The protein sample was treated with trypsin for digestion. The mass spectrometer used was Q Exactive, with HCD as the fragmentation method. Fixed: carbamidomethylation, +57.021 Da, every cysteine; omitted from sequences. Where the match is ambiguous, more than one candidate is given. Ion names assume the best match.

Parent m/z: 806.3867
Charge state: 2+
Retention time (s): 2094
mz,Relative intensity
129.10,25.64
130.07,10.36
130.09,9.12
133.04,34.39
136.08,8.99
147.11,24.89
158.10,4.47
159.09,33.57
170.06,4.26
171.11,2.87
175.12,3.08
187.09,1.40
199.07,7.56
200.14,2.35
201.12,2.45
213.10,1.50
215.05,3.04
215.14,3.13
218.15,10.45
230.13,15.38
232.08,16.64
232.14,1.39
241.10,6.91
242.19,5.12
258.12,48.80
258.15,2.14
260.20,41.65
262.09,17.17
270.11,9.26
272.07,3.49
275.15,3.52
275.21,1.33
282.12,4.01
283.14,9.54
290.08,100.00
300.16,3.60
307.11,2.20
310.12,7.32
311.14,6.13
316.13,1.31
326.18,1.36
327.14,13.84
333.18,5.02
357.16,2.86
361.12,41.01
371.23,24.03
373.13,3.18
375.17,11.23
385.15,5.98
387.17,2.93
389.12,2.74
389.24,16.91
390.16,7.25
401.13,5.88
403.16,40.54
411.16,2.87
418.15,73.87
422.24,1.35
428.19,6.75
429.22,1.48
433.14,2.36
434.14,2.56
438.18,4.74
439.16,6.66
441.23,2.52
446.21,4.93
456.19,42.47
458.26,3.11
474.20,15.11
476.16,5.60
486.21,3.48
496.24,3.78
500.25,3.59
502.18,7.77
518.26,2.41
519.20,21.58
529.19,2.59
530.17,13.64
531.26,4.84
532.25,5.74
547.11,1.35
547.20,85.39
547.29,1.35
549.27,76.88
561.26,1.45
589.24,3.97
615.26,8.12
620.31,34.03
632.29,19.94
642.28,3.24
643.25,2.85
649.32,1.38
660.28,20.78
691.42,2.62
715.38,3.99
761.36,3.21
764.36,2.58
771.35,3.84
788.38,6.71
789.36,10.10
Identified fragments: y1 +K (147.11) | y2 +K (275.21) | y5 +DMQ (649.32) | y6 +D (764.36) | b2 +LG (171.11) | b3 +E (300.16) | y1-H2O (129.10) | y1-NH3 (130.09) | b5-NH3 (496.24) | imm Y (136.08)
Candidate sequences:
  LGEVNTYADDMQKK - fairly confident
Elemental formula: C68H110N18O25S
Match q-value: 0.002
Measured neutral mass: 1610.759 Da
Stretches of unproven order: L1-G2, V4-A8, D10-Q12